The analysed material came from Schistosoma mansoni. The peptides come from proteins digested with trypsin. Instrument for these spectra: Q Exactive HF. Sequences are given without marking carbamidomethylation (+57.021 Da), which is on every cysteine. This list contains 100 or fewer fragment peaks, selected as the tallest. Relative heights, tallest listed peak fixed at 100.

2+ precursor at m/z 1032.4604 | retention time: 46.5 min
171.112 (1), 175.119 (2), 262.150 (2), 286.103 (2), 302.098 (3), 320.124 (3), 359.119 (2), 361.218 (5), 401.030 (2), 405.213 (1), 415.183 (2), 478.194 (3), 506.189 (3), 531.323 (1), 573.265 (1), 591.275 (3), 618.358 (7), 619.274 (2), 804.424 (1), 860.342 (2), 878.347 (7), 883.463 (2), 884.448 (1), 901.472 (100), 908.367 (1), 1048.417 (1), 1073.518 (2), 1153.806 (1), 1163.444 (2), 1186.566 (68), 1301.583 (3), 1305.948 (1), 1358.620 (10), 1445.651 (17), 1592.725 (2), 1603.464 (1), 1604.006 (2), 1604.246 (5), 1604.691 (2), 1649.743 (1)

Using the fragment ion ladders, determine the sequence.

Precursor m/z 1032.4604, charge 2+, neutral mass 2062.906 Da.

Take water plus a proton (19.018) as the start and read the y series from the C-terminus:
y1 175.119: +156.101 = R
y2 262.150: +87.031 = S
y3 361.218: +99.068 = V
y5 531.323: +170.105 = possibly A + V, or G + L/I (order not shown)
y6 618.358: +87.035 = S
y(n) 804.424: +186.066 = possibly W, or A + D, or E + G (order not shown)
y(n) 901.472: +97.048 = P
y(n) 1073.518: +172.046 = possibly D + G (order not shown)
y(n) 1186.566: +113.048 = P(+15.99)
y(n) 1301.583: +115.017 = D
y(n) 1358.620: +57.037 = G
y(n) 1445.651: +87.031 = S
y(n) 1592.725: +147.074 = F
y(n) 1649.743: +57.018 = G
Between the last y ion and the whole peptide (MH+): 414.17 = a gap, not read here

b series read N-terminus first; origin at a proton (1.007):
b2 171.112: +170.105 = possibly A + V, or G + L/I (order not shown)
b4 415.183: +244.071 = possibly D + E, or M(+15.99) + P (order not shown)
b6 619.274: +204.091 = possibly F + G (order not shown)
b(n) 878.347: +259.073 = a gap, not read here
b(n) 1048.417: +170.070 = a gap, not read here
b(n) 1163.444: +115.027 = D

Given the precursor mass, the b ion at 1048.417 and the y ion at 1073.518 break bonds that are 57.01 apart: G

So far the sequence reads {170.105}{244.071}GFSGDP(+15.99)GDP{186.066}S{170.105}VSR, with masses in place of the unread parts.

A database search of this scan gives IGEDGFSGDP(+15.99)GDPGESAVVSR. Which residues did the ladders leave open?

170.105: IG, 170.106 by calculation
244.071: ED, 244.070 by calculation
186.066: GE, 186.064 by calculation
170.105: AV, 170.106 by calculation
Calculated mass 2062.908 Da; observed 2062.906 Da.

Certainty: 90%
Assigned peaks:
mz,ion
171.112,b2
175.119,y1
262.150,y2
286.103,GDP(+15.99) internal
302.098,GED internal
320.124,DGF internal
359.119,GEDG internal
361.218,y3
415.183,b4
531.323,y5
591.275,a6
618.358,y6
619.274,b6
804.424,y8
860.342,b9-18
878.347,b9
883.463,y9-18
884.448,y9-17
901.472,y9
1048.417,b11
1073.518,y11
1163.444,b12
1186.566,y12
1301.583,y13
1358.620,y14
1445.651,y15
1592.725,y16
1649.743,y17